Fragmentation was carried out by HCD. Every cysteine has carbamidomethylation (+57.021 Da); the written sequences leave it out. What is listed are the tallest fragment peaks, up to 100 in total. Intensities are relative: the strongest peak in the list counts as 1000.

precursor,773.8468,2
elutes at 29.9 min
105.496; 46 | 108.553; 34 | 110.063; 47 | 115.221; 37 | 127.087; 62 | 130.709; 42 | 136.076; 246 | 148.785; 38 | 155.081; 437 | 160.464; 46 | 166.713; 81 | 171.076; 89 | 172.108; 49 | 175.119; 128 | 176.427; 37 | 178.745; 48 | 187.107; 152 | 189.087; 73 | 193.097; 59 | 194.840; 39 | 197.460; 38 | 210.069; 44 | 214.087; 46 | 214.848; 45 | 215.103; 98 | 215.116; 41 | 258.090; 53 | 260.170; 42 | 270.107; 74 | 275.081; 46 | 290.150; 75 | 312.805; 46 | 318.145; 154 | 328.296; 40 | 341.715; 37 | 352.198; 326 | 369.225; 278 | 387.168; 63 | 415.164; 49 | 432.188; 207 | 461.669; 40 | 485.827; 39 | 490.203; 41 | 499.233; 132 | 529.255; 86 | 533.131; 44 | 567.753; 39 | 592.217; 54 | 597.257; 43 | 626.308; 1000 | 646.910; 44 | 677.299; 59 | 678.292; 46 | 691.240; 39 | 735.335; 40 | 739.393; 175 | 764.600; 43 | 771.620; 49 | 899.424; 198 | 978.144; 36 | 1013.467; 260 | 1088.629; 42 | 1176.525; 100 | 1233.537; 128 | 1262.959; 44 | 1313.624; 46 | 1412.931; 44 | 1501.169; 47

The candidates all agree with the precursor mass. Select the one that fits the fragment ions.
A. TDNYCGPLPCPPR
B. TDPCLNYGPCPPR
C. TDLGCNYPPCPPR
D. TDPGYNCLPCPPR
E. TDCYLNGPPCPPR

D, i.e. TDPGYNCLPCPPR. Matched b and y ions by option: 5 for A, 5 for B, 4 for C, 8 for D and 4 for E.

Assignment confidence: almost certain
Peak assignments: 127.087 is PG-CO internal, 136.076 is immonium Y, 155.081 is PG internal, 175.119 is y1, 189.087 is a2, 258.090 is PC internal, 270.107 is DPG internal, 275.081 is NC internal, 318.145 is PGY internal, 352.198 is y3-NH3, 369.225 is y3, 432.188 is PGYN internal, 529.255 is y4, 592.217 is PGYNC internal, 626.308 is y5, 739.393 is y6, 899.424 is y7, 1013.467 is y8, 1176.525 is y9